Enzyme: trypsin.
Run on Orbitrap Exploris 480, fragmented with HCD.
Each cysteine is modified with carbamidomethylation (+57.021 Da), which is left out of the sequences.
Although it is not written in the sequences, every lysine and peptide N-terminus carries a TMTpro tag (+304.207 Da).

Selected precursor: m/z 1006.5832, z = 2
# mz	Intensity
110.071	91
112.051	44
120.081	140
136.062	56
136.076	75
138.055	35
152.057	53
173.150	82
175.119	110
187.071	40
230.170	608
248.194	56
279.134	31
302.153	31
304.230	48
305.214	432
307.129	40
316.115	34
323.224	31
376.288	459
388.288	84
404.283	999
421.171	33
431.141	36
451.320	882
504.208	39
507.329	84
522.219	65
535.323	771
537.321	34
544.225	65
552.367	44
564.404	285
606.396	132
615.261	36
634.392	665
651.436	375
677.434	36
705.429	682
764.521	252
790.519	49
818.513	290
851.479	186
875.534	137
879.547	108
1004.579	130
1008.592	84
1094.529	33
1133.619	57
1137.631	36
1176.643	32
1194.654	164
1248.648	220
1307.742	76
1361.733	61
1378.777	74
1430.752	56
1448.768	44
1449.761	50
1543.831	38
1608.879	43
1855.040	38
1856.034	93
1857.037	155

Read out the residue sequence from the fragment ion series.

The precursor at m/z 1006.5832 with charge 2+ has a neutral mass of 2011.152 Da.

y ions read from the C-terminal end; the starting point is water plus a proton (19.018):
y1 451.320: +432.302 = K(+304.21)
y2 564.404: +113.084 = L/I
y3 651.436: +87.032 = S
y4 764.521: +113.085 = L/I
y5 879.547: +115.026 = D
y6 1008.592: +129.045 = E
y7 1137.631: +129.039 = E
y8 1194.654: +57.023 = G
y9 1307.742: +113.088 = L/I
y10 1378.777: +71.035 = A
y12 1608.879: +230.102 = maybe E + T, or M + V; order not shown
What remains between the final y ion and the whole peptide (MH+)? 403.28 = V with the terminal +304.21

b ions in order from the N-terminus, measured from a proton (1.007):
b1 404.283: +403.276 = V with the terminal +304.21
b2 535.323: +131.040 = M
b3 634.392: +99.069 = V
b4 705.429: +71.037 = A
b5 818.513: +113.084 = L/I
b6 875.534: +57.021 = G
b7 1004.579: +129.045 = E
b8 1133.619: +129.040 = E
b9 1248.648: +115.029 = D
b10 1361.733: +113.085 = L/I
b11 1448.768: +87.035 = S
Last b ion to whole peptide (MH+, less water): 545.38 = maybe K(+304.21) + L/I; order not shown

VMVALGEEDLSIK, calculated mass 2011.152 Da, is the peptide that was matched. The mass differences alone cannot distinguish L from I.

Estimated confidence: 0.99
Ion assignments: 451.320 = y1 +K, 564.404 = y2 +I, 651.436 = y3 +S, 764.521 = y4 +L, 879.547 = y5 +D, 1008.592 = y6 +E, 1137.631 = y7 +E, 1194.654 = y8 +G, 1307.742 = y9 +L, 1378.777 = y10 +A, 1608.879 = y12 +MV, 404.283 = b1 +V, 535.323 = b2 +M, 634.392 = b3 +V, 705.429 = b4 +A, 818.513 = b5 +L, 875.534 = b6 +G, 1004.579 = b7 +E, 1133.619 = b8 +E, 1248.648 = b9 +D, 1361.733 = b10 +L, 1448.768 = b11 +S, 1176.643 = y8-H2O, 1430.752 = b11-H2O, 1543.831 = b12-H2O, 376.288 = a1, 507.329 = a2, 606.396 = a3, 677.434 = a4, 790.519 = a5, 187.071 = int. GE, 302.153 = int. MVA, 316.115 = int. GEE, 431.141 = int. GEED, 305.214 = tag ion, 1449.761 = b11 iso1